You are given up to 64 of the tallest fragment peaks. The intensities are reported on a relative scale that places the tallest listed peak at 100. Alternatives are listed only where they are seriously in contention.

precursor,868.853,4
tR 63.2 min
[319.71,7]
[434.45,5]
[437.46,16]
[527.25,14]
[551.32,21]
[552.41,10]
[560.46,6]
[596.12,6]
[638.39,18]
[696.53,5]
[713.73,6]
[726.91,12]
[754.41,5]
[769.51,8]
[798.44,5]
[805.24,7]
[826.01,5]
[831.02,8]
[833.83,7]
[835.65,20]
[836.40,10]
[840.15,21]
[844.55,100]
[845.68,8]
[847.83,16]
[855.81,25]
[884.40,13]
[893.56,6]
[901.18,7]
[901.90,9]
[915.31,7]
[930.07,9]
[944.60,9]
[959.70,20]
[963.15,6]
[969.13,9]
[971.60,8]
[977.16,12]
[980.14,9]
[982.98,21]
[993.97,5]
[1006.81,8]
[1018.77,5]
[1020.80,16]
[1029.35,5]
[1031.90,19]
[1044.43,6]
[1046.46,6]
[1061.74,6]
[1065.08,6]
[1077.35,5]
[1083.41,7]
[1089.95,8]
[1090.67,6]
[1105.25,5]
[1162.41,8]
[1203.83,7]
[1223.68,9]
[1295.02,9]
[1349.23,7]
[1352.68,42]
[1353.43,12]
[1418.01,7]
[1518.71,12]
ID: LNWLSVDFNNWKDWEDDS[+79.9663]DEDMSNFDR
Estimated confidence: about even
Other contenders: LNWLS[+79.9663]VDFNNWKDWEDDSDEDMSNFDR (about even)
The doubt is over which residue is modified.
Source protein: Prostaglandin E synthase 3 (Ptges3, Q9R0Q7) | Protein's organism: Mus musculus | Observed mass: 3471.383 Da
Marked peaks, assuming the first: 844.55 precursor-H3PO4^4+; 1352.68 b21^2+; 982.98 y23^3+; 551.32 y4; 1031.90 b16^2+; 638.39 y5; 1020.80 y24^3+; 437.46 y3; 527.25 b4; 884.40 y7; 1518.71 b24^2+; 552.41 y4 isotope; 1295.02 b20^2+; 1089.95 b17^2+; 769.51 y6; 1418.01 b22^2+; 1203.83 b10; 319.71 y5^2+; 901.18 b14-H2O^2+; 696.53 b6-NH3

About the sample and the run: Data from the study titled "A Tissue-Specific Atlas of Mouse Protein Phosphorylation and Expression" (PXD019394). Source organism: Mus musculus. Sample details: run type: fraction series; material: testis; extract: phosphopeptides, SCX-IMAC enrichment; fraction: 7. Protein digestion was performed with trypsin. The mass spectrometer used was LTQ Orbitrap, with CID as the fragmentation method. Expect fragment mass errors of up to 0.5 m/z.